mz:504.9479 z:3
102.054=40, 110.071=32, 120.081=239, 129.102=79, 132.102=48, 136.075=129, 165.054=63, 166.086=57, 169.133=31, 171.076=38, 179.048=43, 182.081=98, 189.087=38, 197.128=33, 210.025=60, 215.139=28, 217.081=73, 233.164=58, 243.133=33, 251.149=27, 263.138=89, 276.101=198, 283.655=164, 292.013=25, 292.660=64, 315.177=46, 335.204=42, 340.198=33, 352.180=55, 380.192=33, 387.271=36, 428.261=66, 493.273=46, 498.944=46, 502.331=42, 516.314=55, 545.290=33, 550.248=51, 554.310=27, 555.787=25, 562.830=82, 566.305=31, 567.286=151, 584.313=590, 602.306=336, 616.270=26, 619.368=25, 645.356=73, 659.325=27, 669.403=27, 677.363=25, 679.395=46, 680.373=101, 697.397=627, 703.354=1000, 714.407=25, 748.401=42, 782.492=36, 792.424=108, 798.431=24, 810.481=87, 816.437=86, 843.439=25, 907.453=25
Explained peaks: 703.35 = y6, 697.40 = b6, 584.31 = b5, 602.31 = y5, 276.10 = y2, 283.66 = b5-H2O²⁺, 567.29 = b5-NH3, 680.37 = b6-NH3, 810.48 = b7, 816.44 = y7, 562.83 = b10²⁺, 428.26 = int(ITGR), 292.66 = b5²⁺, 352.18 = y6²⁺, 498.94 = p-H2O³⁺, 315.18 = int(TGR), 179.05 = y1, 197.13 = int(IT-H2O), 340.20 = b6-H2O²⁺, 545.29 = y4, 566.31 = b5-H2O, 215.14 = int(IT), 669.40 = a6, 554.31 = b10-NH3²⁺, 619.37 = b11²⁺, 798.43 = y7-H2O
Proposed sequence: QLRADIITGRLPC[+57.0215], probability 0.99
PTMs: carbamidomethylation on C13; Monoisotopic mass: 1511.8242 Da; Mass error: -1.6 ppm; Matched intensity: 66%; Bonds covered: 8 of 12; Observed mass: 1511.822 Da; Residues whose order the peaks leave open: Q1-D5

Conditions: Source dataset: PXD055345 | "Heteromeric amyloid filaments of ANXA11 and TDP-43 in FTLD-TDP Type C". The specimen is from Homo sapiens. Conditions of this sample: material: prefrontal cortex, sarkosyl-insoluble filament extract; clinical group: FTLD-TDP type C; extract: sarkosyl-insoluble, chymotrypsin digest; fraction: 1. The protein sample was treated with chymotrypsin for digestion. Measured on Q Exactive Plus (HCD).